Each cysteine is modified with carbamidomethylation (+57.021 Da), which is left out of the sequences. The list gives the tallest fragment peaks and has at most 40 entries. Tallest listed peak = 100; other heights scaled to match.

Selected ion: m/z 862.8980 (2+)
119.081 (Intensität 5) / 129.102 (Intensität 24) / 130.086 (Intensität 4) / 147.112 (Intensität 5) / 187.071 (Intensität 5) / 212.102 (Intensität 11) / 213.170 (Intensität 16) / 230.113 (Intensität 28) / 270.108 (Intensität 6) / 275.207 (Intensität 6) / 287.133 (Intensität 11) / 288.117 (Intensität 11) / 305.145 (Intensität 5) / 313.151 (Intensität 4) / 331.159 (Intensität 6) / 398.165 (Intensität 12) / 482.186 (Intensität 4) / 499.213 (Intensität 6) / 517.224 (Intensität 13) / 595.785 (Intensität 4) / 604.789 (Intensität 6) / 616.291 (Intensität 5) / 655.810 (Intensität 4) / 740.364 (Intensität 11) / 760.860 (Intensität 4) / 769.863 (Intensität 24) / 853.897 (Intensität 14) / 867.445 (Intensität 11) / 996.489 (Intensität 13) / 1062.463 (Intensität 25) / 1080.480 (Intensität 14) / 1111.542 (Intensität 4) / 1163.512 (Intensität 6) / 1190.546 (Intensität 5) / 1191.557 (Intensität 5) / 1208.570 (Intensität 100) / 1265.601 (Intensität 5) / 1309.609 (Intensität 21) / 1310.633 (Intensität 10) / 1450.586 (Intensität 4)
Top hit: ADTQTPDECREFKK
How sure: 99%
Monoisotopic mass: 1723.7835 Da
Matched intensity: 74%
Bond coverage: 8 of 13
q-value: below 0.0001
Source protein: Septin-7 (DPMN_193082, A0A9D3Y618)
Protein positions: 258-271
Measured neutral mass: 1723.781 Da
Order not shown by the fragments: A1-D2, P6-D7, C9-F12
Peak labels: 129.10 is y1-H2O, 130.09 is y1-NH3, 147.11 is y1, 187.07 is b2, 212.10 is int TQ-H2O, 230.11 is int TQ, 270.11 is b3-H2O, 275.21 is y2, 288.12 is b3, 313.15 is int TQT-H2O, 331.16 is int TQT, 398.17 is b4-H2O, 499.21 is b5-H2O, 517.22 is b5, 595.79 is y9-H2O²⁺, 604.79 is y9²⁺, 760.86 is y12-H2O²⁺, 769.86 is y12²⁺, 853.90 is p-H2O²⁺, 867.45 is y6, 996.49 is y7, 1190.55 is y9-H2O, 1191.56 is y9-NH3, 1208.57 is y9, 1309.61 is y10, 1450.59 is b12

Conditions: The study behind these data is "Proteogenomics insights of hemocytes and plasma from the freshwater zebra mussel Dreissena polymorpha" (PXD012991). Species sampled: Dreissena polymorpha. The digesting enzyme was trypsin. Mass spectrometer: Q Exactive.